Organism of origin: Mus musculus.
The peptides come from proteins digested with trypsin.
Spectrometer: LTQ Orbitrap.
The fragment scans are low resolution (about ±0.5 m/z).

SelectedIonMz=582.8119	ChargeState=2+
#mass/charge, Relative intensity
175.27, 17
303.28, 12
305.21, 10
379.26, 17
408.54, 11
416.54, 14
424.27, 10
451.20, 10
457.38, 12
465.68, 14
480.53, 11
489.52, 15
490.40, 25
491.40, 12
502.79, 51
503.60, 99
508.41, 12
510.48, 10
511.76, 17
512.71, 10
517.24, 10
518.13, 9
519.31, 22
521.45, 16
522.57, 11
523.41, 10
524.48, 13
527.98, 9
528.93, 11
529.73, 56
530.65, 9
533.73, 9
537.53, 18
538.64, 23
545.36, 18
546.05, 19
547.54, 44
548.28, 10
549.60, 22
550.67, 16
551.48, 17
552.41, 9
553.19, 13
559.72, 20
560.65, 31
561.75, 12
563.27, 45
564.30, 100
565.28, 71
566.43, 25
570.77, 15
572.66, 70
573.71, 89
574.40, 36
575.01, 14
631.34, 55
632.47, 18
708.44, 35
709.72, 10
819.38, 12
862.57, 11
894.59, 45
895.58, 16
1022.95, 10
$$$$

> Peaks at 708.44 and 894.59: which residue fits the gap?
The gap equals 186.15 and corresponds to glutamate (E) with carbamidomethylation, which has a residue mass of 186.06.

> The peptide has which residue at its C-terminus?
Arginine (R).

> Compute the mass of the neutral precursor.
A neutral mass of 1163.609 Da follows from (m/z − 1.00728) × 2.

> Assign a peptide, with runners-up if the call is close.
AAQE(+57.02)EYIKR, probability 90%

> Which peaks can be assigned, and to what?
175.27	y_1
303.28	y_2
708.44	y_5
894.59	y_6
511.76	y_7²⁺
547.54	y_8²⁺
457.38	b_4
862.57	b_7
573.71	precursor-H2O²⁺
895.58	y_6 iso1

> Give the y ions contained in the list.
y1, y2, y5, y6, y7 and y8.

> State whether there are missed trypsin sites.
1, C-terminal to K8.